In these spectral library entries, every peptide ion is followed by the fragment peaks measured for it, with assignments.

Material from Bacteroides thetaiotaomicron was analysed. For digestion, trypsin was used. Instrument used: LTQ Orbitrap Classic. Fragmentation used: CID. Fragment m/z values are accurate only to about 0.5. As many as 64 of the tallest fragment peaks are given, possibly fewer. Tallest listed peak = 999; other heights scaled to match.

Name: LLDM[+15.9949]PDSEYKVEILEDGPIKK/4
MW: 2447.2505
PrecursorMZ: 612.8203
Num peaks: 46
199.14 23 a2
227.21 22 b2
263.13 16
271.81 33 y5^2
410.97 11
489.19 16
511.62 45 y13^3
542.39 33 y5
555.66 10
556.49 22
583.70 74
584.91 24
590.68 11
594.48 22
595.43 18
596.49 21
597.36 37
598.27 16
599.52 10
600.68 11
603.67 45
604.42 27
654.49 139 b11^2
657.53 17
682.23 10
690.12 15
701.32 17
703.45 175 y18^3
720.45 87
735.73 60
736.63 14
741.75 999 y19^3
742.91 37
773.46 11
775.38 11
779.49 152 y20^3
783.64 12
800.54 18
840.77 13
841.61 11
875.39 12
931.66 13
953.91 17
954.77 22
980.57 80 y17^2
981.26 176
How sure: firm, 99%

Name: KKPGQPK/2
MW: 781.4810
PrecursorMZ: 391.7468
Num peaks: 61
129.09 273 y1-H2O
130.06 32
147.13 36 y1
149.12 14
175.23 29
205.17 20
219.23 10
222.25 74
223.42 14
226.23 27 y2-H2O
239.27 19
240.23 84 b2-NH3
241.34 18
244.22 33 y2
245.17 12
257.25 101 b2
263.24 20
264.11 11
271.82 53
276.28 20
319.14 32
319.90 23
328.02 183 y6^2
344.56 15
350.10 29
355.15 11
359.06 19
362.43 13
363.34 18
365.15 16
365.91 14
368.41 15
369.60 16
370.76 46
373.44 82
374.31 83
374.96 53
382.13 116
383.20 793 parent-H2O^2
383.92 160
385.32 13
421.93 27
458.44 41
478.48 83
489.39 20
490.51 13
508.41 22
525.36 88
526.39 999 y5
527.45 293 y5 13C
539.43 32 b5
540.50 14 b5 13C
542.40 30
556.52 12
609.43 16
617.33 12
627.41 25
636.54 20 b6
637.40 12
654.47 333 y6
655.45 117 y6 13C
How sure: good, 90%

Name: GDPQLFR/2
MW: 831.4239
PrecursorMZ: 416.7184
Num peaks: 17
173.17 21 b2
175.16 16 y1
301.53 11
315.42 12
322.32 49 y2
330.79 999 y5^2
398.33 47 b4
399.36 18 b4 13C
404.42 22
407.17 26
407.98 24
410.29 26
435.35 25 y3
511.42 34 b5
563.45 11
658.46 12 b6
660.51 77 y5
How sure: firm, 99%

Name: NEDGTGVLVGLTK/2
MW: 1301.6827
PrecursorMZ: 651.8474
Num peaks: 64
226.11 91 b2-H2O
244.13 112 b2
248.14 102 y2
359.34 57
361.32 55 y3
412.32 63
418.37 469 y4
499.37 80 y5-H2O
500.22 48
517.29 339 y5 or b5
574.40 48
592.19 48
595.10 61
597.85 58
598.51 55
615.62 230
620.05 67
624.62 54
629.12 65
630.40 409 y6
631.42 52 y6 13C
633.26 107
634.12 632
635.39 53
637.29 65
638.39 66
639.17 98
639.87 60
642.28 309
642.95 999 parent-H2O^2
643.68 95 parent-NH3^2
673.41 99 b7
702.57 88
729.65 91 y7
760.89 406
761.61 349
768.41 70
769.42 73
778.18 76
786.50 507 y8
795.71 55
796.41 111
797.05 306
811.75 81
820.93 59
838.64 50
839.60 50
846.93 787
847.69 805
867.39 224 b9-H2O
868.45 111
885.47 213 b9
887.56 98 y9
896.47 118
897.20 78
926.63 56 y10-H2O
942.43 60 b10
944.60 255 y10
1037.64 100
1038.59 50
1041.57 106 y11-H2O
1055.45 170 b11
1059.57 630 y11
1156.49 48 b12
How sure: firm, 99%